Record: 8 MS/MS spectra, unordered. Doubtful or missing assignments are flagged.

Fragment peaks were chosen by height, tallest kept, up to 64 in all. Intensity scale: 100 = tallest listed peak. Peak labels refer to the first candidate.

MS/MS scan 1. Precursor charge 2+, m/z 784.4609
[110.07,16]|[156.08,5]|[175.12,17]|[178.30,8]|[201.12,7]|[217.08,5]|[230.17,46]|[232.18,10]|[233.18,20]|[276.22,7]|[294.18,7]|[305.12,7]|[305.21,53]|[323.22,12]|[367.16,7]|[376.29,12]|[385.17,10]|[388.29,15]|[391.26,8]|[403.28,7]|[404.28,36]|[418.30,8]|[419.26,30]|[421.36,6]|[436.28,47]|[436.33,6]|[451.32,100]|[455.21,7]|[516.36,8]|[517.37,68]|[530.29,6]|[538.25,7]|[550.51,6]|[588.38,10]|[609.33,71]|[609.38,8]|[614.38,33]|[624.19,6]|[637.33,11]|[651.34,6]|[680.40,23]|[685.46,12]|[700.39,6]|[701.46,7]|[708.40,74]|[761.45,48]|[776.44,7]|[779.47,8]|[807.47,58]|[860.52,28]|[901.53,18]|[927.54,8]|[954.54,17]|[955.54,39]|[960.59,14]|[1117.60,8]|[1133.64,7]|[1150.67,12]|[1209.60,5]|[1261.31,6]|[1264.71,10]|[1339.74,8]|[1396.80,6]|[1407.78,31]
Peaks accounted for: {"305.21": "tag ion", "391.26": "a_1", "419.26": "b_1", "451.32": "y_1", "609.33": "b_2", "614.38": "y_2", "680.40": "a_3", "708.40": "b_3", "761.45": "y_3", "779.47": "a_4", "807.47": "b_4", "860.52": "y_4", "954.54": "b_5", "1117.60": "b_6"}
Call: (tmtpro)-NW(kyn)VVFYK(tmtpro) (high)
Modifications: a TMTpro tag on the N-terminus, oxidation to kynurenine on W2 and a TMTpro tag on K7; Mass error: +1.1 ppm; From protein: von Willebrand factor A domain-containing protein 8 (Vwa8, Q8CC88)

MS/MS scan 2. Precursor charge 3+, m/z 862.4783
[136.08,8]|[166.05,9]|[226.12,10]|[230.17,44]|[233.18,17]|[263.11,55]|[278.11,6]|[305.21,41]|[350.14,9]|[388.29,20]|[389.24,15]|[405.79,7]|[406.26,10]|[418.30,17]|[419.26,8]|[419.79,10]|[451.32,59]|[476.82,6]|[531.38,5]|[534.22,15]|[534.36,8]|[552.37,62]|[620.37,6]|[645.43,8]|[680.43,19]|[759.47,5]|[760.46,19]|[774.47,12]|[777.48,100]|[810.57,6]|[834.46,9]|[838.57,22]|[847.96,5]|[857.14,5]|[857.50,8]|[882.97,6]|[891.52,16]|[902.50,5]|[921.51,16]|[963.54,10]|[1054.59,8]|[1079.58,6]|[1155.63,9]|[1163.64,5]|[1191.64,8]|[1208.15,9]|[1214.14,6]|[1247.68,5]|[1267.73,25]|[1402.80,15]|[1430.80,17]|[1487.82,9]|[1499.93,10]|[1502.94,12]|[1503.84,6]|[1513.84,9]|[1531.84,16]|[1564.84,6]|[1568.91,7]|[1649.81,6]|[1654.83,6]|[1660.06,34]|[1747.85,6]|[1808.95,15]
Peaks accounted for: {"136.08": "Imm-Y", "226.12": "PQ internal", "278.11": "NY internal", "305.21": "tag ion", "389.24": "y_4++", "406.26": "b_1", "419.79": "b_2++", "451.32": "y_1", "534.36": "y_2-H2O", "552.37": "y_2", "680.43": "y_3", "759.47": "y_4-H2O", "760.46": "y_4-NH3", "777.48": "y_4", "810.57": "a_2", "838.57": "b_2", "847.96": "b_8++", "891.52": "y_5", "1054.59": "y_6", "1155.63": "y_7", "1267.73": "b_5", "1402.80": "a_6", "1430.80": "b_6", "1503.84": "a_7", "1513.84": "b_7-H2O", "1531.84": "b_7", "1747.85": "y_11", "1808.95": "b_9"}
Call: (tmtpro)-TK(tmtpro)PW(diox)NYTYNPQTK(tmtpro) (high)
Modifications: a TMTpro tag on the N-terminus, a TMTpro tag on K2, dioxidation on W4 and a TMTpro tag on K13; Mass error: +0.9 ppm; From protein: Glycogenin-1 (Gyg1, Q9R062)

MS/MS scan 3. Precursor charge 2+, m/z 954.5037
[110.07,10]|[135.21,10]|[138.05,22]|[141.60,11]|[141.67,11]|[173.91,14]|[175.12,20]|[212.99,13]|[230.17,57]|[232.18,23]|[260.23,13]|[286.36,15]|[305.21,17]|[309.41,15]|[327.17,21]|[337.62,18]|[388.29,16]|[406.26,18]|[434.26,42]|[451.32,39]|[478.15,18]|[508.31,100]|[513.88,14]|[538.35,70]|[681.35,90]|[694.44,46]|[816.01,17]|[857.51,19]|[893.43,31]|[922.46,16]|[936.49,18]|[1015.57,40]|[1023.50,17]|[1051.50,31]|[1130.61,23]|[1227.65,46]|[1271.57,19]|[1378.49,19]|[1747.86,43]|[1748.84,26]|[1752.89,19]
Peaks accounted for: {"305.21": "tag ion", "406.26": "a_1", "434.26": "b_1", "451.32": "y_1", "538.35": "y_2", "681.35": "b_3", "694.44": "y_4", "857.51": "y_5", "893.43": "b_5", "1015.57": "y_7", "1051.50": "b_7", "1130.61": "y_8", "1227.65": "y_9", "1271.57": "b_9"}
Call: (tmtpro)-EGW(kyn)PDSAYGVSK(tmtpro) (high)
Modifications: a TMTpro tag on the N-terminus, oxidation to kynurenine on W3 and a TMTpro tag on K12; Mass error: +0.3 ppm; From protein: Carbonyl reductase [NADPH] 3 (Cbr3, Q8K354)

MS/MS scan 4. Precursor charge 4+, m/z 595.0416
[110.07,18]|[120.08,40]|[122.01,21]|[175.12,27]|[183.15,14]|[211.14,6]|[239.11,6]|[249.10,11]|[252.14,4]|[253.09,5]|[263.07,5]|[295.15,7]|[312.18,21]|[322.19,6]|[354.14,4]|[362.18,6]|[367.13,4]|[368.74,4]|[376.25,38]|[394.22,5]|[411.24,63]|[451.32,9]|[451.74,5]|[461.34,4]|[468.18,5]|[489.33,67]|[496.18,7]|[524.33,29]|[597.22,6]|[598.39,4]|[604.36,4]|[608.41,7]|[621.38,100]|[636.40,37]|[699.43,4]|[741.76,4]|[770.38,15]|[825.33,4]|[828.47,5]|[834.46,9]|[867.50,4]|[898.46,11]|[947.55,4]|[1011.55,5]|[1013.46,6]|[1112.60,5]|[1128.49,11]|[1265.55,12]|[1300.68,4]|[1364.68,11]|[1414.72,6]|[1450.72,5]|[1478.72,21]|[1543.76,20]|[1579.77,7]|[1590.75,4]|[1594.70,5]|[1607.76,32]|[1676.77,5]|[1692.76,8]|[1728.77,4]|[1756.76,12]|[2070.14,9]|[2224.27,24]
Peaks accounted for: {"110.07": "Imm-H", "120.08": "Imm-F", "175.12": "y_1", "183.15": "PI-CO internal", "211.14": "PI internal", "239.11": "TH internal", "253.09": "HD internal", "263.07": "M[+15.9949]D internal", "295.15": "y_2-NH3", "312.18": "y_2", "354.14": "THD internal", "367.13": "HDN internal", "376.25": "b_1", "394.22": "y_3-NH3", "411.24": "y_3", "461.34": "a_2", "468.18": "THDN internal", "489.33": "b_2", "496.18": "HDNE internal", "524.33": "y_4", "604.36": "y_5-NH3", "608.41": "a_3", "621.38": "y_5", "636.40": "b_3", "770.38": "y_6", "834.46": "b_5-CH4SO", "898.46": "b_5", "947.55": "b_6-CH4SO", "1011.55": "b_6", "1013.46": "y_8", "1112.60": "b_7", "1128.49": "y_9", "1265.55": "y_10", "1300.68": "b_9-CH4SO", "1364.68": "b_9", "1414.72": "b_10-CH4SO", "1450.72": "a_10", "1478.72": "b_10", "1543.76": "b_11-CH4SO", "1579.77": "a_11", "1590.75": "b_11-NH3", "1594.70": "y_13", "1607.76": "b_11", "1692.76": "b_12-CH4SO", "1728.77": "a_12", "1756.76": "b_12"}
Call: [+304.2071]-ALFM[+15.9949]DITHDNEC[+45.9877]PIVHR (high)
From protein: Glycogen debranching enzyme (Agl, F8VPN4)

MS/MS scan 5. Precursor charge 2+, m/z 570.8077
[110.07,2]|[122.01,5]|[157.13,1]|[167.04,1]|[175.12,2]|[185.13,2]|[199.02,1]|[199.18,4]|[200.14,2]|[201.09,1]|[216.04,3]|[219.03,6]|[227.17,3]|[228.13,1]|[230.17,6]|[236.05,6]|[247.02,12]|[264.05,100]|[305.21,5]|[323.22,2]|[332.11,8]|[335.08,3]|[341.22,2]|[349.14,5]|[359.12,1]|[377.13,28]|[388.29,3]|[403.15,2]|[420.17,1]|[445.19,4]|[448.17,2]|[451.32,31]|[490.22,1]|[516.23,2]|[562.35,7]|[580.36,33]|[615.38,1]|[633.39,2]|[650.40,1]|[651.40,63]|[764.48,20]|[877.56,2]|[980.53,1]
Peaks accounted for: {"122.01": "a_1", "157.13": "LA-CO internal", "185.13": "LA internal", "199.18": "LL-CO internal", "200.14": "NL-CO internal", "201.09": "AE internal", "227.17": "LL internal", "228.13": "NL internal", "236.05": "a_2", "247.02": "b_2-NH3", "264.05": "b_2", "305.21": "tag ion", "341.22": "NLL internal", "349.14": "a_3", "359.12": "b_3-H2O", "377.13": "b_3", "451.32": "y_1", "490.22": "b_4", "562.35": "y_2-H2O", "580.36": "y_2", "633.39": "y_3-H2O", "651.40": "y_3", "764.48": "y_4", "877.56": "y_5"}
Call: C[+45.9877]NLLAEK[+304.2071] (high)

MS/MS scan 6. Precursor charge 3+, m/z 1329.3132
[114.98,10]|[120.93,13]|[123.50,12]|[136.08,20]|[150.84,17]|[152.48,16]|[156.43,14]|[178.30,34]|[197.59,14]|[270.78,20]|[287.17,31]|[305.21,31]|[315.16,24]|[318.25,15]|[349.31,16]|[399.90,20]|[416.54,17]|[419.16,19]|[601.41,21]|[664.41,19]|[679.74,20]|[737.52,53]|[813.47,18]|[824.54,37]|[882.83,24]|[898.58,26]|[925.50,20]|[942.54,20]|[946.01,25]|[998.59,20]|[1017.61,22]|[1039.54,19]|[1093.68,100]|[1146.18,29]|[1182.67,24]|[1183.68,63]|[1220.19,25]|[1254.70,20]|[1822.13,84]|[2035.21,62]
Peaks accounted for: {"136.08": "Imm-Y", "305.21": "tag ion", "315.16": "SGGL internal", "419.16": "M[+15.9949]AAE internal", "737.52": "b_1", "824.54": "b_2", "1017.61": "b_11++", "1093.68": "b_5", "1254.70": "b_17++", "1822.13": "b_9"}
Call: [+304.2071]-K[+304.2071]SPATPQAK[+304.2071]PDGAAGM[+15.9949]AAEEEEDEYSGGLC[+45.9877] selected as M+2 (low)

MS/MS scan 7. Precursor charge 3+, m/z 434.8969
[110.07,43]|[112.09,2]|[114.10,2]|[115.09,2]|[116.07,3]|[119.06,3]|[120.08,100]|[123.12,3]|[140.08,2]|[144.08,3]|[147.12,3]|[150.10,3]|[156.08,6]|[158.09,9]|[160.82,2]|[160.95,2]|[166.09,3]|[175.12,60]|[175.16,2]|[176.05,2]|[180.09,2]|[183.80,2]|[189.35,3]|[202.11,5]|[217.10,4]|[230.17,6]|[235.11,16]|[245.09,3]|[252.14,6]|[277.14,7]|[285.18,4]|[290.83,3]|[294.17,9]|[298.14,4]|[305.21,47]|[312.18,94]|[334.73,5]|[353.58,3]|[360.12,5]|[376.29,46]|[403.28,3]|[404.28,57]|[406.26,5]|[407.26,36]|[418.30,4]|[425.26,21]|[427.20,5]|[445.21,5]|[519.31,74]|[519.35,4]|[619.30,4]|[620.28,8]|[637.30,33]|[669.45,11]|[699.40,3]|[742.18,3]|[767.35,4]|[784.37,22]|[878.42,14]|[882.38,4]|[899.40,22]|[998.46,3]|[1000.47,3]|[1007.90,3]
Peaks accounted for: {"110.07": "Imm-H", "112.09": "Imm-R-NH3", "120.08": "Imm-F", "158.09": "y_1-NH3", "175.12": "y_1", "217.10": "FD(-h2o)-CO internal", "245.09": "FD(-h2o) internal", "294.17": "y_2-H2O", "305.21": "tag ion", "312.18": "y_2", "360.12": "DFD(-h2o) internal", "376.29": "a_1", "404.28": "b_1", "425.26": "y_3", "519.31": "b_2", "619.30": "y_5-H2O", "620.28": "y_5-NH3", "637.30": "y_5", "784.37": "y_6", "878.42": "b_5", "899.40": "y_7"}
Call: (tmtpro)-VDFD(-h2o)DIHR (low); or (tmtpro)-VDFDD(-h2o)IHR (low)
Same sequence; the site is what is uncertain.

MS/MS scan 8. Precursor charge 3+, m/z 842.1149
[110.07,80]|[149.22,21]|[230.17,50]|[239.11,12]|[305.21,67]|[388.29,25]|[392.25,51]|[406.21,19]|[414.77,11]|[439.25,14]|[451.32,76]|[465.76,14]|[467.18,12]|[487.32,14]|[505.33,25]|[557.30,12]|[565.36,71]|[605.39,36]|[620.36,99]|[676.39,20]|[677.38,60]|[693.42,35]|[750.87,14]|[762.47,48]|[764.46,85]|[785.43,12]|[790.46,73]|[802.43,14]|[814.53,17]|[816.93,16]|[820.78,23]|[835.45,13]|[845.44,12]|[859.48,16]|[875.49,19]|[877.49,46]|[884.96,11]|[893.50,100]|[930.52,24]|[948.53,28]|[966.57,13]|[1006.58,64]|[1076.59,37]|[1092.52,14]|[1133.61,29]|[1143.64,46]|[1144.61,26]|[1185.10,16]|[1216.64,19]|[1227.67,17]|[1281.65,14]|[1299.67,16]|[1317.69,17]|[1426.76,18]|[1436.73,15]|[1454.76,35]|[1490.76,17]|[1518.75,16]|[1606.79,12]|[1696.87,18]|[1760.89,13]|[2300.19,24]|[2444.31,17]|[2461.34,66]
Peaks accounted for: {"110.07": "Imm-H", "239.11": "TH internal", "305.21": "tag ion", "392.25": "b_1", "451.32": "y_1", "487.32": "b_2-H2O", "505.33": "b_2", "565.36": "y_2", "620.36": "b_3", "676.39": "y_3-NH3", "677.38": "b_4", "693.42": "y_3", "750.87": "b_12-H2O++", "762.47": "a_5", "764.46": "y_4", "790.46": "b_5", "820.78": "parent-CH4SO+++", "859.48": "b_6-H2O", "875.49": "y_5-H2O", "877.49": "b_6", "893.50": "y_5", "930.52": "b_7-H2O", "948.53": "b_7", "1006.58": "y_6", "1076.59": "b_8", "1133.61": "b_9", "1143.64": "y_7", "1216.64": "b_10-CH4SO", "1227.67": "y_8-NH3", "1317.69": "b_11-CH4SO", "1454.76": "b_12-CH4SO", "1490.76": "a_12", "1518.75": "b_12", "1696.87": "b_14-CH4SO", "1760.89": "b_14"}
Call: (tmtpro)-SIDGISAQGM(ox)THLEAQNK(tmtpro) (very high)
Modifications: a TMTpro tag on the N-terminus, oxidation on M10 and a TMTpro tag on K18; Mass error: -0.8 ppm; From protein: PDZ and LIM domain protein 5 (Pdlim5, Q8CI51)

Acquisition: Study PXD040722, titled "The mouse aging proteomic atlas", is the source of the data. Taxonomy: Mus musculus. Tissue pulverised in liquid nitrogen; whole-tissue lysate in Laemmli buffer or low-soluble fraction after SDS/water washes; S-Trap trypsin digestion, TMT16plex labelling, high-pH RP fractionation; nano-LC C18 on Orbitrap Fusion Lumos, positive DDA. Cleaved with trypsin. Instrument for these spectra: Orbitrap Fusion Lumos.